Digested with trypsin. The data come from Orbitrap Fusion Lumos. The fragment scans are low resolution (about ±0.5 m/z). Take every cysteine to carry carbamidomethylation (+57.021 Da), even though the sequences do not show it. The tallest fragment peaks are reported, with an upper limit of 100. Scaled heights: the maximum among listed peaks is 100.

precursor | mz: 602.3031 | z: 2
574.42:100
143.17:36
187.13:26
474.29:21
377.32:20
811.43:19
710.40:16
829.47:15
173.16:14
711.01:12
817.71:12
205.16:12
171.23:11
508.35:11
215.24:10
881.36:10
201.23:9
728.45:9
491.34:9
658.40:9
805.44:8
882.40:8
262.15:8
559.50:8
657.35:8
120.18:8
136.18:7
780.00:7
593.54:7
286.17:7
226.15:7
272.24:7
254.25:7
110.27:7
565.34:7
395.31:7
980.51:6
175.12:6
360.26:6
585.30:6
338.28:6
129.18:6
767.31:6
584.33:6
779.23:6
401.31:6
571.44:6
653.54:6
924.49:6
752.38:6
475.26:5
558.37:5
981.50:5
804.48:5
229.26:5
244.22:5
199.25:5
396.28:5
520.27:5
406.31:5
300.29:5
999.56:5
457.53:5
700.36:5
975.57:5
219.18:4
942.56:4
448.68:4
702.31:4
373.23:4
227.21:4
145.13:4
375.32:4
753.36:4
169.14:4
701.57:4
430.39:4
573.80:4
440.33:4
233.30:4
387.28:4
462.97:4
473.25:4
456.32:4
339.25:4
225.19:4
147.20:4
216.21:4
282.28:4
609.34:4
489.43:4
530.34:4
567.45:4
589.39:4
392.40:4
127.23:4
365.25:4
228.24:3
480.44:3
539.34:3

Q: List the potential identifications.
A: {"TVHGIGYTLGDA": "99%"}

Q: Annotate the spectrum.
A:
Y immonium	136.18
a2	173.16
y2-H2O	187.13
b2	201.23
y2	205.16
y3	262.15
b3	338.28
y4	375.32
b4-H2O	377.32
b4	395.31
a5	480.44
b5-NH3 or b10-H2O²⁺	491.34
b5	508.35
b6	565.34
b7-H2O	710.40
b7	728.45
b8-H2O	811.43
b8	829.47
b9	942.56
b10	999.56